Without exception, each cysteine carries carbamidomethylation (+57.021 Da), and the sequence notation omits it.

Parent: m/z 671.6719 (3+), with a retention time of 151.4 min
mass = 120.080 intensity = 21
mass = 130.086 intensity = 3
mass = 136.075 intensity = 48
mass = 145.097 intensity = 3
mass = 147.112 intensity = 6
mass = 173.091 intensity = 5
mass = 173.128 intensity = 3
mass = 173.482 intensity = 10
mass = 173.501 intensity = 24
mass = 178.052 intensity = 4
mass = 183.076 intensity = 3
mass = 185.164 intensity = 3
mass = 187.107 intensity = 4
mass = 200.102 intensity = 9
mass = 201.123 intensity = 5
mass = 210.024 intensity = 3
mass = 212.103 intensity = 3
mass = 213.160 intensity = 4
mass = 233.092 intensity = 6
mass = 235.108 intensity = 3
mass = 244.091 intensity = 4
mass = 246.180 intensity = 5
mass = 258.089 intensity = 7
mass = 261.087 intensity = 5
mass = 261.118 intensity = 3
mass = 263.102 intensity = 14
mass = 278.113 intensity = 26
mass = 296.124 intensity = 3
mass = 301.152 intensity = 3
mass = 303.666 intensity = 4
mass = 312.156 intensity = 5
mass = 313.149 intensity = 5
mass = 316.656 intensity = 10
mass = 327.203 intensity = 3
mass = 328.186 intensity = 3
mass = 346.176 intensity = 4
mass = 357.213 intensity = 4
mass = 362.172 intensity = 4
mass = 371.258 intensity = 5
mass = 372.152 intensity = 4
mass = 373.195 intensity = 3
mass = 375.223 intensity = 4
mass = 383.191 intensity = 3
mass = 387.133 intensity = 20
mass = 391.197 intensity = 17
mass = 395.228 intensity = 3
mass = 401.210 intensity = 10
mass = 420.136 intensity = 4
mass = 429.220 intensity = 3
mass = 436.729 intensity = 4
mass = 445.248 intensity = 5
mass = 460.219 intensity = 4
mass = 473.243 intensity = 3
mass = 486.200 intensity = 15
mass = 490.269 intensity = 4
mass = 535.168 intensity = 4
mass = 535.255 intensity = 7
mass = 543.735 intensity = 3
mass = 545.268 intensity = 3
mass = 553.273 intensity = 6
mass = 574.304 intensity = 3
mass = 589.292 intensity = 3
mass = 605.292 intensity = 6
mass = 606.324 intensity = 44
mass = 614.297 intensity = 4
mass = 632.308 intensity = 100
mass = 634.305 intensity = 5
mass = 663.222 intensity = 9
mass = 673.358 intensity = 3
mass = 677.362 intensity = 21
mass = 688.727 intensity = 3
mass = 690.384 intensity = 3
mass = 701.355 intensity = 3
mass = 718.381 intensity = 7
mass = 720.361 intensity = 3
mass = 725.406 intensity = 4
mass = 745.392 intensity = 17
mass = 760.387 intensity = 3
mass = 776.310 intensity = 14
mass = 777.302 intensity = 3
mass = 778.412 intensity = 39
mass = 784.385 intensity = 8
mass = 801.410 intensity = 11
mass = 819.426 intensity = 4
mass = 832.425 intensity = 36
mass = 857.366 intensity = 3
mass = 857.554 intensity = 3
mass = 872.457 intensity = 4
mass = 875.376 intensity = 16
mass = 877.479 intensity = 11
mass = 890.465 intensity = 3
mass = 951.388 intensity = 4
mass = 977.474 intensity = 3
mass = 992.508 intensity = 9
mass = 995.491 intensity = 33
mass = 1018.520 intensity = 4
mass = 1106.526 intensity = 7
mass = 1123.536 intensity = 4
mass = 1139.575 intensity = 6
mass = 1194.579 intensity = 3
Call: YNLVDLTAQYSLPCEVK
Est. probability: 99%
PTMs: only the fixed ones; Formula: C90H141N21O29S; Theoretical neutral mass: 2011.9925 Da; Matched intensity: 55%; Cleavages seen: 15 of 16; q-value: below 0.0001; Protein: Protein THEMIS2 (Themis2, Q91YX0); Measured neutral mass: 2011.994 Da
Assigned peaks: 130.09 = y1-NH3, 136.08 = immonium Y, 145.10 = TA-CO internal, 147.11 = y1, 173.09 = TA internal, 173.13 = SL-CO internal, 185.16 = LV-CO internal, 200.10 = AQ internal, 201.12 = SL internal, 213.16 = LV internal, 246.18 = y2, 258.09 = PC internal, 261.09 = b2-NH3, 278.11 = b2, 301.15 = TAQ internal, 316.66 = y5(2+), 327.20 = NLV internal, 328.19 = LVD internal, 357.21 = y3-H2O, 373.20 = y6(2+), 375.22 = y3, 387.13 = PCE internal, 391.20 = b3, 473.24 = b4-NH3, 486.20 = PCEV internal, 490.27 = b4, 535.26 = y4, 553.27 = y9-H2O(2+), 605.29 = b5, 614.30 = y5-H2O, 632.31 = y5, 690.38 = a6, 701.36 = b6-NH3, 718.38 = b6, 745.39 = y6, 801.41 = b7-H2O, 819.43 = b7, 832.43 = y7, 872.46 = b8-H2O, 890.47 = b8, 977.47 = y8-H2O, 995.49 = y8, 1018.52 = b9, 1106.53 = y9-NH3, 1123.54 = y9, 1194.58 = y10
Another precursor seems to contribute: GADCCVLVFDVTAPNTFK [z=3] - 244.09 = b3, 395.23 = y3, 606.32 = y5, 663.22 = b6, 677.36 = y6, 776.31 = b7, 778.41 = y7, 875.38 = b8, 877.48 = y8, 992.51 = y9, 1139.58 = y10

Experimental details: The sample comes from Mus musculus. Proteolytic enzyme: trypsin. Instrument: Orbitrap Fusion Lumos, HCD.